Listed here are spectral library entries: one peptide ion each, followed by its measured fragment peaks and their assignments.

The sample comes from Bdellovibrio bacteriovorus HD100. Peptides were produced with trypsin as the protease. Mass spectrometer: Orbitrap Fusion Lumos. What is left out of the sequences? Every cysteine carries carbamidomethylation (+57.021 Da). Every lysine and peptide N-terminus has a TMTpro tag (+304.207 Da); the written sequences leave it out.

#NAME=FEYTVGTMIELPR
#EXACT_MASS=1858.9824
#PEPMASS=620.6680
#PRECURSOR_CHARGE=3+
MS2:
136.075 / 28 (Y immonium)
173.128 / 6
175.119 / 6 (y1)
217.137 / 7
226.813 / 15
226.829 / 19
230.170 / 4
243.134 / 5 (int. IE)
244.111 / 4
247.107 / 8
255.145 / 23 (y2-NH3)
272.105 / 8
272.172 / 20 (y2)
305.214 / 4 (tag ion)
338.203 / 2
358.139 / 2
368.228 / 7 (y3-NH3)
374.175 / 5 (int. MIE)
385.189 / 2
385.255 / 30 (y3)
400.220 / 5
414.216 / 28
423.222 / 11
424.288 / 5 (a1)
449.750 / 16
451.319 / 3
452.283 / 31 (b1)
463.751 / 4
496.288 / 5 (y4-H2O)
501.268 / 3
507.291 / 3
514.297 / 53 (y4)
532.242 / 3
553.329 / 8 (a2)
570.307 / 7
580.325 / 4
581.325 / 100 (b2)
604.363 / 3
627.320 / 3
627.381 / 71 (y5)
675.398 / 8
716.393 / 14 (a3)
743.386 / 3
744.388 / 69 (b3)
758.421 / 31 (y6)
788.478 / 2
801.404 / 15
817.439 / 8 (a4)
827.426 / 62 (b4-H2O)
845.435 / 65 (b4)
859.467 / 19 (y7)
898.480 / 33 (y8-H2O)
916.490 / 89 (y8)
926.494 / 6 (b5-H2O)
944.506 / 6 (b5)
997.545 / 12 (y9-H2O)
1001.526 / 10 (b6)
1015.560 / 13 (y9)
1074.570 / 2
1084.559 / 10 (b7-H2O)
1098.595 / 5 (y10-H2O)
1102.572 / 4 (b7)
1116.611 / 3 (y10)
1149.212 / 2
How sure: 99%

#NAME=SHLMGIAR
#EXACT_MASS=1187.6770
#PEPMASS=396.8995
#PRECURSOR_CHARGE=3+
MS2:
110.071 / 36 (H immonium)
158.092 / 5 (y1-NH3)
169.133 / 6
175.119 / 18 (y1)
217.136 / 4
226.822 / 7
229.129 / 15 (y2-NH3)
242.153 / 11
246.156 / 5 (y2)
251.159 / 59
256.151 / 6 (b2-H2O^2)
265.156 / 35 (b2^2)
302.153 / 11 (int. LMG)
305.214 / 7 (tag ion)
321.698 / 7 (b3^2)
359.240 / 4 (y3)
364.251 / 8 (a1)
374.236 / 11
382.758 / 7
392.246 / 67 (b1)
399.229 / 11 (y7^2)
415.729 / 4 (b5^2)
416.261 / 64 (y4)
458.276 / 2
467.305 / 2
483.298 / 3
499.295 / 1
501.310 / 25 (a2)
511.295 / 14 (b2-H2O)
528.302 / 3
529.305 / 76 (b2)
530.274 / 5 (y5-NH3)
547.301 / 100 (y5)
614.392 / 2 (a3)
631.395 / 1
636.407 / 1
637.410 / 1
642.388 / 2 (b3)
643.362 / 1 (y6-NH3)
660.385 / 38 (y6)
670.369 / 2
797.444 / 5 (y7)
884.473 / 3
How sure: 99%

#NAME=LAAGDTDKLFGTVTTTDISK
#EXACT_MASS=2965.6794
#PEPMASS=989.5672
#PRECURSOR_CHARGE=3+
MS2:
226.811 / 31
226.827 / 88
230.168 / 23
305.214 / 28 (tag ion)
362.235 / 14
376.285 / 10
390.301 / 9 (a1)
399.149 / 10
404.282 / 37
418.295 / 27 (b1)
433.306 / 13 (y1-H2O)
451.320 / 35 (y1)
461.303 / 48
489.332 / 10 (b2)
503.348 / 15
538.347 / 16 (y2)
560.369 / 9 (b3)
608.372 / 40
618.377 / 50
619.380 / 55
621.422 / 8
651.432 / 26 (y3)
690.405 / 18
690.895 / 16 (b8^2)
709.417 / 44
731.460 / 32
732.467 / 68
747.437 / 28 (b9^2)
766.455 / 9 (y4)
820.973 / 22 (b10^2)
828.486 / 8
838.472 / 13
856.479 / 24
860.513 / 13
867.497 / 8 (y5)
874.548 / 12
876.485 / 16
890.541 / 27
900.511 / 13
906.927 / 10
918.543 / 100
948.484 / 13 (b7)
949.543 / 12 (b13^2)
961.574 / 12
971.517 / 10
983.553 / 20 (prec-H2O^3)
1000.061 / 10 (b14^2)
1007.519 / 8
1069.596 / 11 (y7)
1078.562 / 12
1149.615 / 9 (b17-H2O^2)
1158.620 / 18 (b17^2)
1215.167 / 8 (b18^2)
1220.643 / 10
1275.179 / 12 (y19^2)
1277.670 / 14
1326.736 / 8 (y10)
1403.270 / 14
1404.246 / 17
1406.786 / 34
1473.812 / 13 (y11)
1552.797 / 24
2947.650 / 10
2982.276 / 22
How sure: 99%

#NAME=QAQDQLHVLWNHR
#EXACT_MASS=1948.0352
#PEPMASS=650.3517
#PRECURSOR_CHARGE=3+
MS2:
110.071 / 38 (H immonium)
175.119 / 81 (y1)
186.123 / 33
206.092 / 7
214.118 / 81
226.812 / 10
226.828 / 22
230.170 / 9
235.144 / 12
244.092 / 6
263.139 / 14
278.149 / 8
296.160 / 8
305.215 / 7 (tag ion)
312.177 / 7 (y2)
313.187 / 76
321.155 / 77
338.180 / 19
359.027 / 8
374.201 / 4
377.179 / 4
409.193 / 6 (y3-NH3)
420.224 / 63
426.220 / 9 (y3)
430.207 / 5
433.273 / 25 (b1)
437.250 / 11
451.319 / 17
476.250 / 7
481.258 / 5 (y7^2)
504.312 / 17 (b2)
521.245 / 4
522.356 / 4
524.302 / 4
529.276 / 8
536.321 / 5
549.304 / 8
554.790 / 4 (b7-NH3^2)
563.300 / 15 (b7^2)
612.298 / 24 (y4)
632.354 / 18
633.333 / 100
633.389 / 17
708.357 / 4 (y5-NH3)
725.383 / 49 (y5)
747.395 / 29 (b4)
764.422 / 4
824.452 / 41 (y6)
847.455 / 5 (a5)
875.451 / 33 (b5)
894.947 / 10
897.455 / 5
897.959 / 9
903.432 / 6
960.540 / 4 (a6)
961.508 / 27 (y7)
972.505 / 4
988.538 / 29 (b6)
1074.593 / 6 (y8)
1139.136 / 5
1145.662 / 5
1202.666 / 4
1203.649 / 6
1317.683 / 4 (y10)
How sure: 99%

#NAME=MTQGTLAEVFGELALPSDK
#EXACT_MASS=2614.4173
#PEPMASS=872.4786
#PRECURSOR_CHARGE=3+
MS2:
201.087 / 9
212.103 / 9
226.818 / 72
242.150 / 8
305.214 / 7 (tag ion)
323.136 / 13
334.140 / 15 (int. FGE)
340.162 / 15
358.717 / 8
360.704 / 24
369.217 / 17
375.720 / 11 (y4^2)
388.289 / 8
397.208 / 16
403.212 / 10
412.220 / 8
424.734 / 37
451.321 / 52 (y1)
454.762 / 8
459.757 / 30
468.760 / 25
474.268 / 11
504.279 / 56
508.301 / 7
509.304 / 79 (a2)
560.274 / 8
562.355 / 9
568.800 / 39
580.361 / 37
618.334 / 29
651.401 / 61
653.380 / 9 (y3)
673.359 / 7
694.892 / 7
716.427 / 18
720.399 / 26
745.361 / 6
750.432 / 100 (y4)
798.467 / 33
823.435 / 12 (b5)
829.512 / 47
831.975 / 30
848.458 / 43
863.516 / 17 (y5)
888.517 / 58
908.515 / 9 (a6)
909.507 / 7
926.531 / 12
934.553 / 9 (y6)
936.517 / 28 (b6)
947.524 / 32 (y15^2)
973.077 / 7
986.577 / 7
1007.554 / 16 (b7)
1039.611 / 10
1086.621 / 15
1136.593 / 27 (b8)
1154.670 / 13
1168.156 / 12
1225.715 / 11
1230.644 / 6
1235.662 / 28 (b9)
1382.696 / 6
1388.774 / 10
How sure: 99%

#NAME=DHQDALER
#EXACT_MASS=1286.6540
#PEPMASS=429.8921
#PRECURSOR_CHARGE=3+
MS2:
110.071 / 47 (H immonium)
175.119 / 27 (y1)
226.822 / 11
248.194 / 4
256.151 / 5
265.157 / 18
269.125 / 7
270.149 / 4 (b2-H2O^2)
278.663 / 5
279.153 / 12 (b2^2)
287.135 / 8 (y2-NH3)
287.667 / 24
304.161 / 12 (y2)
322.241 / 7
343.183 / 10 (b3^2)
357.183 / 12 (y6-H2O^2)
359.029 / 7
360.029 / 22
360.720 / 7
392.184 / 8 (b4-NH3^2)
397.730 / 60
400.697 / 33 (b4^2)
417.199 / 24
417.246 / 14 (y3)
420.242 / 100 (b1)
424.217 / 16 (prec-NH3^3)
434.717 / 8 (y7^2)
436.216 / 8 (b5^2)
488.283 / 58 (y4)
529.305 / 14 (a2)
537.319 / 3
538.353 / 10
539.289 / 4 (b2-H2O)
557.302 / 27 (b2)
557.765 / 3
565.275 / 3
585.298 / 3 (y5-H2O)
586.285 / 3 (y5-NH3)
603.310 / 59 (y5)
610.388 / 5
613.396 / 8
633.316 / 15
637.321 / 7
639.334 / 10
697.314 / 5
703.333 / 2
704.333 / 2
713.358 / 4 (y6-H2O)
714.342 / 22 (y6-NH3)
714.416 / 2
731.368 / 31 (y6)
741.356 / 2
745.363 / 1
833.387 / 2
868.425 / 5 (y7)
948.423 / 1
953.632 / 1
983.459 / 1
1310.467 / 1
How sure: 99%